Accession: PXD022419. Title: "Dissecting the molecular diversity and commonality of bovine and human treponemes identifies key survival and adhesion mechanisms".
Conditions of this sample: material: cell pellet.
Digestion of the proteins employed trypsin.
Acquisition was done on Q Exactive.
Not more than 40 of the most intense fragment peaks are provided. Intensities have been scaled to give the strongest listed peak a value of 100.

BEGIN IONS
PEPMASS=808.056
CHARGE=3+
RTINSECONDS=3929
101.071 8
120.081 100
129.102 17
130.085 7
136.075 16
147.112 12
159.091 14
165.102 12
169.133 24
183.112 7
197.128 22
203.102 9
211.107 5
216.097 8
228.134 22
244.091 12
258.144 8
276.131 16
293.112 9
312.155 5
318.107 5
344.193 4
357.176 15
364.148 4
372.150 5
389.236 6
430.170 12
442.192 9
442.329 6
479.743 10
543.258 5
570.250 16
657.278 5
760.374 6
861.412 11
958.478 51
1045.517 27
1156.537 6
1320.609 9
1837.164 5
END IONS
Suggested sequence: LNEWYEAPVFQSPTNEQIEK, 90%
Modifications: none
Molecular formula: C110H160N26O36
Matched intensity: 87%
Bond coverage: 8 of 19
Peak labels: 120.081: imm(F), 958.478: y8, 1045.517: y9, 169.133: internal PV-CO, 228.134: b2, 197.128: internal PV, 129.102: y1-H2O, 136.075: imm(Y), 276.131: internal FQ, 570.250: internal PTNEQ, 357.176: b3, 159.091: imm(W), 244.091: internal NE, 430.170: internal NEW, 147.112: y1, 479.743: y8²⁺, 442.192: internal PTNE, 293.112: internal YE, 101.071: imm(Q), 216.097: internal QS, 258.144: y2-H2O, 130.085: y1-NH3, 1156.537: y10-NH3, 760.374: y6, 389.236: y3, 372.150: internal NEQ, 543.258: b4, 211.107: b2-NH3, 344.193: internal PVF, 364.148: internal YEA